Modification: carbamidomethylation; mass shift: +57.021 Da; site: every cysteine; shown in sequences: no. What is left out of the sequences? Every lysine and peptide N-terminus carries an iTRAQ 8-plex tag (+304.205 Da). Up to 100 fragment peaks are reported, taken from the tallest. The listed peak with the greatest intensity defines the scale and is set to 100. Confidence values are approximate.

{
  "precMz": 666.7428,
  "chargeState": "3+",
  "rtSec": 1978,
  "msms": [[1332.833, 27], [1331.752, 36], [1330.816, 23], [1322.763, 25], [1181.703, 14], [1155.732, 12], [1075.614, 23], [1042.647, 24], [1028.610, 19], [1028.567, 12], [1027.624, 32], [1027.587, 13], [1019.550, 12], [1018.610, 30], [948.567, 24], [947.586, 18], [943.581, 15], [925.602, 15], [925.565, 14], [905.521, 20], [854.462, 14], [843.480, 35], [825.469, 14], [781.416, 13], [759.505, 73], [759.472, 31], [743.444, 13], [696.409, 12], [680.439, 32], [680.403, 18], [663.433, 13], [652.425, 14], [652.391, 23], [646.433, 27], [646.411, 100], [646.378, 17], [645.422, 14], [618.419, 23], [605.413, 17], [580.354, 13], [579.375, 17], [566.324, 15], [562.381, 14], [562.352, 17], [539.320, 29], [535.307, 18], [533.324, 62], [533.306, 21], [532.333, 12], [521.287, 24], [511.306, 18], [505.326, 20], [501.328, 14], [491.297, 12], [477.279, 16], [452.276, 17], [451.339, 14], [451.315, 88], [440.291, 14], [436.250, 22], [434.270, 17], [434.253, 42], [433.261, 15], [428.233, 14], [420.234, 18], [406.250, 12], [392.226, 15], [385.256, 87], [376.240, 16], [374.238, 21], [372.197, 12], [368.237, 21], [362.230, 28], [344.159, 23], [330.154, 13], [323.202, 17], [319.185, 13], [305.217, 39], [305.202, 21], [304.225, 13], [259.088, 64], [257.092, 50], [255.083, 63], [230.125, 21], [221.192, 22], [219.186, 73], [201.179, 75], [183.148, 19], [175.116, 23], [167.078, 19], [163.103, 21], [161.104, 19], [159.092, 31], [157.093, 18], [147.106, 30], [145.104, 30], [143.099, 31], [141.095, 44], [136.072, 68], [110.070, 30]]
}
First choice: EVILPSVIYTQK, almost certain
PTMs: only the fixed ones
Elemental formula: C79[13C]14H156N20[15N]2O25
Calculated monoisotopic mass: 1997.2022 Da
Precursor mass error: +2.2 ppm
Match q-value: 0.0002
Observed mass: 1997.207 Da
Peak assignments: b3 = 646.411; y1 = 451.315; b4 = 759.505; b2 = 533.324; b1 = 434.253; y4 = 843.480; b7 = 1042.647; a3 = 618.419; a2 = 505.326; y2 = 579.375; y2-NH3 = 562.352; b6 = 943.581; b6-H2O = 925.565; y4-H2O = 825.469; b8 = 1155.732

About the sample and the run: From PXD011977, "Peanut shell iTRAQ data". Organism(s): Arachis hypogaea. Sample details: run type: fraction series; material: shell; extract: high-pH reversed-phase peptide fraction; itraq channels: mixed treatment conditions. Peptides were generated by digestion with trypsin. The peptides were measured on TripleTOF 5600.